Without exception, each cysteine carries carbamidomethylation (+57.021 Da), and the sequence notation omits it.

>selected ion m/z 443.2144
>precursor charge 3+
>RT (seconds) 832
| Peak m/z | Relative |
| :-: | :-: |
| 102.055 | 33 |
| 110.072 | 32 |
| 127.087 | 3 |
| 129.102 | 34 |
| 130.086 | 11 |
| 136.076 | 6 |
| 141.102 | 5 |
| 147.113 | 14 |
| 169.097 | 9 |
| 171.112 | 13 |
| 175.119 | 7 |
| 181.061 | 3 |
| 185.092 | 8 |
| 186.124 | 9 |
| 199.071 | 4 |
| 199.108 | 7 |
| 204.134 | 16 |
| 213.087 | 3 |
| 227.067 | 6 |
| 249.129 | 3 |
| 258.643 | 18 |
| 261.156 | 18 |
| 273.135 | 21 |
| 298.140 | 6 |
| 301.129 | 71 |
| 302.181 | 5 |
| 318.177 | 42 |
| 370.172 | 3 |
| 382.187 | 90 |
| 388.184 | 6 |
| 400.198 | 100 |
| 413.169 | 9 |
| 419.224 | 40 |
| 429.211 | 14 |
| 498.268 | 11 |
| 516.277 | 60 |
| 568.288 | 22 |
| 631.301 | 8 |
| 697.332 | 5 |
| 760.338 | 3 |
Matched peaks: 147.113 is y1 +K | 204.134 is y2 +G | 261.156 is y3 +G | 318.177 is y4 +G | 419.224 is y5 +T | 516.277 is y6 +P | 258.643 is y6²⁺ | 631.301 is y7 +D | 301.129 is b2 +HY | 400.198 is b3 +V | 249.129 is b4²⁺ +P | 568.288 is b5 +A | 697.332 is b6 +E | 129.102 is y1-H2O | 130.086 is y1-NH3 | 186.124 is y2-H2O | 498.268 is y6-H2O | 382.187 is b3-H2O | 273.135 is a2 | 141.102 is internal-PA-CO | 169.097 is internal-PA | 171.112 is internal-PT-CO | 185.092 is internal-DP-CO | 199.108 is internal-PT | 213.087 is internal-DP | 298.140 is internal-PAE | 370.172 is internal-PTGGG | 413.169 is internal-PAED | 102.055 is immonium E | 110.072 is immonium H | 136.076 is immonium Y
Proposed peptide: HYVPAEDPTGGGK
How sure: very strong, 99%
Could also be: n/a
Modified residues: none
Calculated monoisotopic mass: 1326.6204 Da
Intensity explained: 94%
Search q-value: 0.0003
Organism: Phaeodactylum tricornutum
Precursor neutral mass: 1326.621 Da
Order taken from the database: H1-Y2

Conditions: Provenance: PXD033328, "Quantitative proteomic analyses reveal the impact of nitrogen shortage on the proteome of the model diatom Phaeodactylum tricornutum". The analysed material came from Phaeodactylum tricornutum. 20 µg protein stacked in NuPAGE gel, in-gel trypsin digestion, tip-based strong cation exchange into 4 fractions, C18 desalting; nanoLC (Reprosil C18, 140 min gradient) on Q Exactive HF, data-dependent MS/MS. Recorded for this sample: strain: Pt1 CCMP2561; material: cells; time: 7 days. For digestion, trypsin was used. Fragment spectra were generated by HCD and measured on Q Exactive HF.